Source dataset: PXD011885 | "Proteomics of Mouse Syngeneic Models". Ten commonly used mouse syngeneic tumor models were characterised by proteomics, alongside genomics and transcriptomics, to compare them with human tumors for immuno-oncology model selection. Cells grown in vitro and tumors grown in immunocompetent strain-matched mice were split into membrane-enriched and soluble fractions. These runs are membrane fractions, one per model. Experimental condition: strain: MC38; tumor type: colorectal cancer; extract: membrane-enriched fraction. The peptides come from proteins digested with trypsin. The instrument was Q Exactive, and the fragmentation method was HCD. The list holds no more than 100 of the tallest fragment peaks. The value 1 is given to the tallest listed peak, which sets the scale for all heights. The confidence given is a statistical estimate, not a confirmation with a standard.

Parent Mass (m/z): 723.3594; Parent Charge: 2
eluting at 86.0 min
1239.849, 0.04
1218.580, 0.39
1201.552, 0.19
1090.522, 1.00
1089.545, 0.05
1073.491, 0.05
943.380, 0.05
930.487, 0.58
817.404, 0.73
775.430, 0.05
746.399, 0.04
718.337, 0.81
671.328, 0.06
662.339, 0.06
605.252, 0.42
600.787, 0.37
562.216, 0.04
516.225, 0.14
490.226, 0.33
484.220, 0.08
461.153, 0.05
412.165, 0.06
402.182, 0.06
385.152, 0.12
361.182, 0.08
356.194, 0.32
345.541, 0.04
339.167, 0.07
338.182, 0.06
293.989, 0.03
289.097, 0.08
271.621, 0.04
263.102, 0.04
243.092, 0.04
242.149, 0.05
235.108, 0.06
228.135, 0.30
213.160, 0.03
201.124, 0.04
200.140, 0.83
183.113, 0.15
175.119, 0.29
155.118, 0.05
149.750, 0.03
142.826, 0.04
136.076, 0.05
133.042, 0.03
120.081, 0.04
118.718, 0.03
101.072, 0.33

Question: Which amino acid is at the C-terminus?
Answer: R, arginine.

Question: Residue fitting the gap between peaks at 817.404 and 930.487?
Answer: Gap 113.083: leucine or isoleucine (L/I), residue mass 113.084.

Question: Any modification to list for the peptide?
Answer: Yes, it bears carbamidomethylation on C4.

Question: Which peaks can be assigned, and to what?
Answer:
* 101.072 = immonium Q
* 133.042 = immonium C(cam)
* 175.119 = y1
* 200.140 = a2
* 213.160 = internal-LV
* 228.135 = b2
* 242.149 = internal-LQ
* 289.097 = internal-QC(cam)
* 338.182 = b3-H2O
* 339.167 = b3-NH3
* 356.194 = b3
* 361.182 = y3
* 402.182 = internal-LQC(cam)
* 490.226 = y4
* 516.225 = b4
* 600.787 = y10-H2O++
* 605.252 = y5
* 718.337 = y6
* 817.404 = y7
* 930.487 = y8
* 1073.491 = y9-NH3
* 1090.522 = y9
* 1201.552 = y10-NH3
* 1218.580 = y10

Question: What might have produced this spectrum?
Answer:
  NLQC(cam)LVIDEADR [almost certain]

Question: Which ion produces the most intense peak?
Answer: The m/z 1090.522 peak is y9, meaning the last 9 residues (CLVIDEADR), charge 1+.

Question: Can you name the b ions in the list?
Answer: b2, b3 and b4.